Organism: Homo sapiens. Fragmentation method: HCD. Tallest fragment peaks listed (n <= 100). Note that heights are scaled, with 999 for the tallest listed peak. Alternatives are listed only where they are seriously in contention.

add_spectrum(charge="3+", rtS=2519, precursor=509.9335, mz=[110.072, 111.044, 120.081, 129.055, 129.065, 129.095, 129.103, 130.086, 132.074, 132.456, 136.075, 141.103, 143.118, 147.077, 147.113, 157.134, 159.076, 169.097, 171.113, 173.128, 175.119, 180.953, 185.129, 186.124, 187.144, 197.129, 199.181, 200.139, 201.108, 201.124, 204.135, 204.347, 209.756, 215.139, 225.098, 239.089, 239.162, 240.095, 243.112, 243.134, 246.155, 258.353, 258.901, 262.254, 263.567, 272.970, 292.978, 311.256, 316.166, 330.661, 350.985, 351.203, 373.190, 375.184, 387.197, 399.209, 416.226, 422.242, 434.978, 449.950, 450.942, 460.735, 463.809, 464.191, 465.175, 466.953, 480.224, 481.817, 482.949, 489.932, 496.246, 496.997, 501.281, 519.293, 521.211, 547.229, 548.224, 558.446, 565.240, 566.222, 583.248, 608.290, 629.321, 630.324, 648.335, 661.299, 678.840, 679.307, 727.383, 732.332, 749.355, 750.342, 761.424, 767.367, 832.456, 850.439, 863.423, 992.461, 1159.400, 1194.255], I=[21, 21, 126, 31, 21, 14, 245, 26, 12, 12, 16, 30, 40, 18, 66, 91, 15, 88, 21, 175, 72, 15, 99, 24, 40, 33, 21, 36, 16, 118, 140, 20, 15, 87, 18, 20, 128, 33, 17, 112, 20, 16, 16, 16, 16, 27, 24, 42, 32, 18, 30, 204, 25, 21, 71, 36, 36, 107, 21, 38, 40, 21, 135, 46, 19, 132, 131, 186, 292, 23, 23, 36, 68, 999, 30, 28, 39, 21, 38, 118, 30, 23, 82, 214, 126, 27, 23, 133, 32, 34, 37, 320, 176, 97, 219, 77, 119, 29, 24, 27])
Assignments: 147.113: y1+; 204.135: y2+; 351.203: y3+; 422.242: y4+; 519.293: y5+; 648.335: y6+; 761.424: y7+; 832.456: y8+; 583.248: b5+; 767.367: b7+; 129.103: y1-H2O+; 130.086: y1-NH3+; 186.124: y2-H2O+; 630.324: y6-H2O+; 240.095: b2-H2O+; 464.191: b4-H2O+; 465.175: b4-NH3+; 565.240: b5-H2O+; 566.222: b5-NH3+; 679.307: b6-NH3+; 749.355: b7-H2O+; 750.342: b7-NH3+; 375.184: b7-H2O++; 863.423: b8-NH3+; 992.461: b9-NH3+; 496.246: b9-H2O++; 141.103: internal PA-CO; 157.134: internal LA-CO; 169.097: internal PA; 185.129: internal LA; 187.144: internal TL-CO; 197.129: internal TL-H2O; 215.139: internal TL; 225.098: internal SH; 243.134: internal LE; 316.166: internal PAF; 373.190: internal PAFG; 110.072: immonium H; 120.081: immonium F
Interpretation: QESHTLALEPAFGK
Chance of being right: 99%
Intensity explained: 61%
Cleavages seen: 9 of 13
Protein match: T-complex protein 10A homolog 1 (TCP10L, Q8TDR4)
Location: 115-128
Residues the ladder does not order: Q1-T5